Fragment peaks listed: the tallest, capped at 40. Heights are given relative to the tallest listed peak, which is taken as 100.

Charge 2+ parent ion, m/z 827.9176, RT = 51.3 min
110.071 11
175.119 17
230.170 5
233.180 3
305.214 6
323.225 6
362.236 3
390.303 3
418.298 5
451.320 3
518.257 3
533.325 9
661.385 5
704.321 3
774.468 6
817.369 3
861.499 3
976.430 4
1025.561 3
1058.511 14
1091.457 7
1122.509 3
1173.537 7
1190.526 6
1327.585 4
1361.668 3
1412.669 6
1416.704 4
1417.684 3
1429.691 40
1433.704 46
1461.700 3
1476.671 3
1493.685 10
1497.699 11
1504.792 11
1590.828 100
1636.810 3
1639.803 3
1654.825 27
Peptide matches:
1) [TMTpro]-IDQISM[Oxidation]EEVDR (confidence 0.90)
Calculated monoisotopic mass: 1653.8204 Da
Matched intensity: 26%
Backbone bonds with an ion: 7 of 10
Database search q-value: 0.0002
From protein: Developmentally-regulated GTP-binding protein 2 (Drg2, A6HF46)
Residues: 248-258
Order not shown by the fragments: M6-E7, E8-D10
Interpreted peaks: 175.119 = y1, 305.214 = tag ion, 390.303 = a1, 418.298 = b1, 518.257 = y4, 533.325 = b2, 661.385 = b3, 774.468 = b4, 817.369 = y7-CH4SO, 861.499 = b5, 1058.511 = y9-CH4SO, 1122.509 = y9, 1173.537 = y10-CH4SO, 1654.825 = parent

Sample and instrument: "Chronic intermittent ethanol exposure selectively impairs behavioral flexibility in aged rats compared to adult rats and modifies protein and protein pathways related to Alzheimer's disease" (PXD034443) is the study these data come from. The origin of the sample is Rattus norvegicus. Conditions of this sample: material: hippocampus; time: aged (70 weeks old at start); tmt mix: ethanol gavage and water gavage rats; fraction: 11. Peptides were generated by digestion with trypsin. MS instrument: Q Exactive HF.